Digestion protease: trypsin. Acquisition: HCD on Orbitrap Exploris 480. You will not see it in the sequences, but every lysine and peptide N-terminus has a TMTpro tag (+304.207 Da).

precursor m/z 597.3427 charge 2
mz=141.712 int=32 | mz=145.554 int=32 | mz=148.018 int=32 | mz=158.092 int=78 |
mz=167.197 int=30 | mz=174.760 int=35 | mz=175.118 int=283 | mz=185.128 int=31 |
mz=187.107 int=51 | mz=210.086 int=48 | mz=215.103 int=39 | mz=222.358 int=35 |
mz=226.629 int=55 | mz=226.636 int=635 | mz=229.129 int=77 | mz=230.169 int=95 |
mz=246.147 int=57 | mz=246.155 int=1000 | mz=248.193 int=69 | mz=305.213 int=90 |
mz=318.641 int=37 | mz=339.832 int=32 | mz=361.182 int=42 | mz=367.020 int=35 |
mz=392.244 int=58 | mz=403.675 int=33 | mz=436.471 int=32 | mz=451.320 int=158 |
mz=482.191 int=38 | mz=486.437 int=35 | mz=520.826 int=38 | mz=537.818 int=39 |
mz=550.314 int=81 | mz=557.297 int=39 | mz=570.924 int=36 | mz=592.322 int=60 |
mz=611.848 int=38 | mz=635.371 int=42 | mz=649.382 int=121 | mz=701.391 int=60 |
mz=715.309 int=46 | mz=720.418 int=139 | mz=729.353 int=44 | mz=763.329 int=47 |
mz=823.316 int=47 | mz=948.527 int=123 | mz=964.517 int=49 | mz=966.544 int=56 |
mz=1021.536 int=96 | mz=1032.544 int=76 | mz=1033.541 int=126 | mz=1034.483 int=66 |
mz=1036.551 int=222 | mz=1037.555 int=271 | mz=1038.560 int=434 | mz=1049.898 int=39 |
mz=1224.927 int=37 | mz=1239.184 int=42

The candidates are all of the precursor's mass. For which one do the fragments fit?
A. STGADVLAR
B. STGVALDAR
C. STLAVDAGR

B: STGVALDAR.

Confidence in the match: very high
Assignments:
  175.118 y1
  246.155 y2
  361.182 y3
  701.391 y7
  392.244 b1
  550.314 b3
  649.382 b4
  720.418 b5
  948.527 b7
  158.092 y1-NH3
  229.129 y2-NH3
  305.213 tag ion